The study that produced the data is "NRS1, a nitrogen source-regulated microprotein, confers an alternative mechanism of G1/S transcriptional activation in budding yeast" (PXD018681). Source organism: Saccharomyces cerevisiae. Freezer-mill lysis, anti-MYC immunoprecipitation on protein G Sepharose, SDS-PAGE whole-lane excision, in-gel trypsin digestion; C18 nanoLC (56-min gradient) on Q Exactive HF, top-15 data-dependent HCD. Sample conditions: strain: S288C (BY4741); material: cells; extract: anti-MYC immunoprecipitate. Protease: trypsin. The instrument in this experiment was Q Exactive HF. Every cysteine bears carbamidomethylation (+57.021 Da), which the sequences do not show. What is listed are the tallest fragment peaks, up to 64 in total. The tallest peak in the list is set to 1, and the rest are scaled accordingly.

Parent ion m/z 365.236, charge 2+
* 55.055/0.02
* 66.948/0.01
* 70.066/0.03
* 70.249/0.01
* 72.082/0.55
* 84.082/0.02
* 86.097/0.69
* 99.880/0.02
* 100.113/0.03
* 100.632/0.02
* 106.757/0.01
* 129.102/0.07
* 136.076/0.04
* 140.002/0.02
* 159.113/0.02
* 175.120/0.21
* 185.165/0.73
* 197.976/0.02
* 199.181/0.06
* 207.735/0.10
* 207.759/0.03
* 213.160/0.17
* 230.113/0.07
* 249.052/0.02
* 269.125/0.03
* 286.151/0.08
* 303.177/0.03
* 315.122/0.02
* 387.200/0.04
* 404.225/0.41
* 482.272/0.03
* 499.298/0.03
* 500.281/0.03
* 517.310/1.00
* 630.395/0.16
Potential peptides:
- VLALGTR (0.55)
- VLLAGTR (0.30)
- none of these (0.15)
The peaks leave doubt about the order of one residue pair.
Observed mass: 728.457 Da
Peak identities (top candidate): 72.082 (Imm-V), 86.097 (Imm-L/I), 175.120 (y1), 185.165 (a2), 213.160 (b2), 499.298 (y5-H2O), 500.281 (y5-NH3), 517.310 (y5), 630.395 (y6)